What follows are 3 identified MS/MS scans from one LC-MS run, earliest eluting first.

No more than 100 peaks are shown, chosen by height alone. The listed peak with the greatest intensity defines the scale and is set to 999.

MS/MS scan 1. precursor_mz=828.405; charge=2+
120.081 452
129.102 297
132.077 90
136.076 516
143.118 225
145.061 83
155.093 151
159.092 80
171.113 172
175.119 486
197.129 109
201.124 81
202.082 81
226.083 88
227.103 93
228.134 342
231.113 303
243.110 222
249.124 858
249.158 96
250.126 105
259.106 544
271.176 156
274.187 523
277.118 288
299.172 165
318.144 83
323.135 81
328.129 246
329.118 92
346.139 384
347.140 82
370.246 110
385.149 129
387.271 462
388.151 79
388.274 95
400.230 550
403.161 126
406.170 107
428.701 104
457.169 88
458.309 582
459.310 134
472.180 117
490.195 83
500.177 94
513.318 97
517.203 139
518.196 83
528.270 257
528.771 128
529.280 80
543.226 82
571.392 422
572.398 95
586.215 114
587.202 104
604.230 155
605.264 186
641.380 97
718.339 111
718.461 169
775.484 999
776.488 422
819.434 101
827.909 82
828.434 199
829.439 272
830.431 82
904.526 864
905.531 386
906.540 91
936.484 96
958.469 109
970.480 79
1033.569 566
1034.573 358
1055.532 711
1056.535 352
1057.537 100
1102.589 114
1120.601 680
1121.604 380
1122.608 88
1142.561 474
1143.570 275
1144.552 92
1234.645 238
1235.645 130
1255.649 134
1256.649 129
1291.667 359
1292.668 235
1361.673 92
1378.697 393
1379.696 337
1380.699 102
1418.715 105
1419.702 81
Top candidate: EFSGNSEEGFLAIVR picked at isotope +1 - confident
Protein's organism: Psylliodes chrysocephalus
Annotated peaks:
* 120.081 = Imm-F
* 145.061 = internal-SG
* 175.119 = y_1
* 202.082 = internal-NS
* 249.124 = a_2
* 250.126 = a_2 iso1
* 259.106 = b_2-H2O
* 274.187 = y_2
* 277.118 = b_2
* 346.139 = b_3-H2O
* 347.140 = b_3-H2O iso1
* 370.246 = y_3-NH3
* 387.271 = y_3
* 388.274 = y_3 iso1
* 403.161 = b_4-H2O
* 406.170 = internal-FSGN
* 458.309 = y_4
* 459.310 = y_4 iso1
* 517.203 = b_5-H2O
* 571.392 = y_5
* 572.398 = y_5 iso1
* 718.461 = y_6
* 775.484 = y_7
* 776.488 = y_7 iso1
* 827.909 = parent(2+)
* 904.526 = y_8
* 905.531 = y_8 iso1
* 906.540 = y_8 iso2
* 1033.569 = y_9
* 1034.573 = y_9 iso1
* 1102.589 = y_10-H2O
* 1120.601 = y_10
* 1121.604 = y_10 iso1
* 1122.608 = y_10 iso2
* 1234.645 = y_11
* 1235.645 = y_11 iso1
* 1291.667 = y_12
* 1292.668 = y_12 iso1
* 1361.673 = y_13-NH3
* 1378.697 = y_13
* 1379.696 = y_13 iso1
* 1380.699 = y_13 iso2

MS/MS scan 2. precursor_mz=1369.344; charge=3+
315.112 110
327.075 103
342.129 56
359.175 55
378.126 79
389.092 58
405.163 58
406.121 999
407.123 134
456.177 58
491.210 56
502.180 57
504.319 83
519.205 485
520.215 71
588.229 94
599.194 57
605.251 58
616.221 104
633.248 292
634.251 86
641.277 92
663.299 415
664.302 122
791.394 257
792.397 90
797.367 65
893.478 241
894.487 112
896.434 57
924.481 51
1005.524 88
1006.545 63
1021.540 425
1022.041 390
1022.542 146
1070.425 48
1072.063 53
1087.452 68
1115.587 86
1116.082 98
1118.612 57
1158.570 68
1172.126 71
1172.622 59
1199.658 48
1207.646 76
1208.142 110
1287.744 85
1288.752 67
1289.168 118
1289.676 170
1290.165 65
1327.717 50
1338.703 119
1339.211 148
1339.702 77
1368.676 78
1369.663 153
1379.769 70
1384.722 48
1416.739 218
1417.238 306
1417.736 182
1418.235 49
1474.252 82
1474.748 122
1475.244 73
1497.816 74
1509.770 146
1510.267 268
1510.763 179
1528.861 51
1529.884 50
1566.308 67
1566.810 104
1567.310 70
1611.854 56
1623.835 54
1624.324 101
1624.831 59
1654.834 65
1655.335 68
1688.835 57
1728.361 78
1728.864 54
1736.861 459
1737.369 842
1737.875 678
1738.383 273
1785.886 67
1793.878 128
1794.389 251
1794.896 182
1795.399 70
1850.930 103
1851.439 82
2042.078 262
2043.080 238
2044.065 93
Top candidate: NC(cam)MLNPEDIADGVVYALSTPPHVQVHEITIKPVGEDF picked at isotope +1 - confident
Protein's organism: Psylliodes chrysocephalus
Annotated peaks:
* 342.129 = internal-PED
* 359.175 = internal-MLN
* 378.126 = a_3
* 389.092 = b_3-NH3
* 405.163 = internal-C(cam)ML
* 406.121 = b_3
* 407.123 = b_3 iso1
* 491.210 = a_4
* 502.180 = b_4-NH3
* 519.205 = b_4
* 605.251 = a_5
* 616.221 = b_5-NH3
* 633.248 = b_5
* 634.251 = b_5 iso1
* 641.277 = internal-PEDIAD
* 663.299 = y_6
* 664.302 = y_6 iso1
* 791.394 = y_7
* 792.397 = y_7 iso1
* 924.481 = y_16(2+)
* 1005.524 = y_9
* 1021.540 = y_18(2+)
* 1022.041 = y_18(2+) iso1
* 1022.542 = y_18(2+) iso2
* 1070.425 = b_9-NH3
* 1072.063 = y_19(2+)
* 1087.452 = b_9
* 1115.587 = y_20(2+)
* 1116.082 = y_20(2+) iso1
* 1118.612 = y_10
* 1172.126 = y_21(2+)
* 1172.622 = y_21(2+) iso1
* 1207.646 = y_22(2+)
* 1208.142 = y_22(2+) iso1
* 1289.168 = y_23(2+)
* 1289.676 = y_23(2+) iso1
* 1338.703 = y_24(2+)
* 1339.211 = y_24(2+) iso1
* 1339.702 = y_24(2+) iso2
* 1384.722 = y_12
* 1416.739 = y_26(2+)
* 1417.238 = y_26(2+) iso1
* 1417.736 = y_26(2+) iso2
* 1418.235 = y_26(2+) iso3
* 1474.252 = y_27(2+)
* 1474.748 = y_27(2+) iso1
* 1475.244 = y_27(2+) iso2
* 1509.770 = y_28(2+)
* 1510.267 = y_28(2+) iso1
* 1510.763 = y_28(2+) iso2
* 1566.308 = y_29(2+)
* 1566.810 = y_29(2+) iso1
* 1567.310 = y_29(2+) iso2
* 1611.854 = y_14
* 1623.835 = y_30(2+)
* 1624.324 = y_30(2+) iso1
* 1624.831 = y_30(2+) iso2
* 1736.861 = y_32(2+)
* 1737.369 = y_32(2+) iso1
* 1737.875 = y_32(2+) iso2
* 1738.383 = y_32(2+) iso3
* 1793.878 = y_33(2+)
* 1794.389 = y_33(2+) iso1
* 1794.896 = y_33(2+) iso2
* 1795.399 = y_33(2+) iso3
* 2042.078 = y_18
* 2043.080 = y_18 iso1

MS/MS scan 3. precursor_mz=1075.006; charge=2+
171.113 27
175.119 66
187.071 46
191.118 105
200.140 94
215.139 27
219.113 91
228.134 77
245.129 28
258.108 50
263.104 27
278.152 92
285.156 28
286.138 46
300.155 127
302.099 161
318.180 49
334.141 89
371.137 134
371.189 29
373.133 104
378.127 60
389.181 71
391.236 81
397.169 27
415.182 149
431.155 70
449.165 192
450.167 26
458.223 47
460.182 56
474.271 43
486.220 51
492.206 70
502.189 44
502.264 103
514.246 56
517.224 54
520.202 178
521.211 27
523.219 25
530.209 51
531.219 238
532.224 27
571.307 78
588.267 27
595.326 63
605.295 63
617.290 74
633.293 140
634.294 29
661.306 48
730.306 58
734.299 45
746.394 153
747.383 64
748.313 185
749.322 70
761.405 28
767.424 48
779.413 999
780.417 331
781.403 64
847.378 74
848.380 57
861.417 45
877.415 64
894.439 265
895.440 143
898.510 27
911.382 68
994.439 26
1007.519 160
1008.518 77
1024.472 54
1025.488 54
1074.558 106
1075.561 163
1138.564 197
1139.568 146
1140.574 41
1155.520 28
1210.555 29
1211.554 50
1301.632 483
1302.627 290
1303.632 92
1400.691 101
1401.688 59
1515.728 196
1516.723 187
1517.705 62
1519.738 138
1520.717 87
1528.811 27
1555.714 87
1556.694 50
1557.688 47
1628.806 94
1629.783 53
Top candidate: AFDDALDVYMLDPSGFIMK picked at isotope +1 - confident
Protein's organism: Psylliodes chrysocephalus
Annotated peaks:
* 187.071 = internal-DA
* 191.118 = a_2
* 219.113 = b_2
* 263.104 = internal-FD
* 278.152 = y_2
* 300.155 = internal-DAL
* 302.099 = internal-DDA
* 318.180 = internal-GFI
* 334.141 = b_3
* 378.127 = internal-FDD
* 389.181 = internal-PSGF
* 391.236 = y_3
* 415.182 = internal-DDAL
* 431.155 = b_4-H2O
* 449.165 = b_4
* 450.167 = b_4 iso1
* 492.206 = a_5
* 502.189 = b_5-H2O
* 502.264 = internal-PSGFI
* 520.202 = b_5
* 521.211 = b_5 iso1
* 523.219 = internal-YMLD
* 595.326 = y_5
* 605.295 = a_6
* 633.293 = b_6
* 634.294 = b_6 iso1
* 730.306 = b_7-H2O
* 748.313 = b_7
* 749.322 = b_7 iso1
* 761.405 = y_7-H2O
* 779.413 = y_7
* 780.417 = y_7 iso1
* 847.378 = b_8
* 848.380 = b_8 iso1
* 877.415 = y_8-NH3
* 894.439 = y_8
* 895.440 = y_8 iso1
* 1007.519 = y_9
* 1008.518 = y_9 iso1
* 1138.564 = y_10
* 1139.568 = y_10 iso1
* 1140.574 = y_10 iso2
* 1301.632 = y_11
* 1302.627 = y_11 iso1
* 1303.632 = y_11 iso2
* 1400.691 = y_12
* 1401.688 = y_12 iso1
* 1515.728 = y_13
* 1516.723 = y_13 iso1
* 1628.806 = y_14

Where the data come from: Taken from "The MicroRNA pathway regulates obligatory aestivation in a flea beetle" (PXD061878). The origin of the sample is Psylliodes chrysocephalus. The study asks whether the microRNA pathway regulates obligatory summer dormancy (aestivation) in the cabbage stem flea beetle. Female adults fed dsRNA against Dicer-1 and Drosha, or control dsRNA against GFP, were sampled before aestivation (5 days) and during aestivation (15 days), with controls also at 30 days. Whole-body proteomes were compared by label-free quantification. Sample details: material: whole body, adult females (pool of 4). Protein digestion was performed with trypsin. Acquisition details: instrument Q Exactive, fragmentation HCD.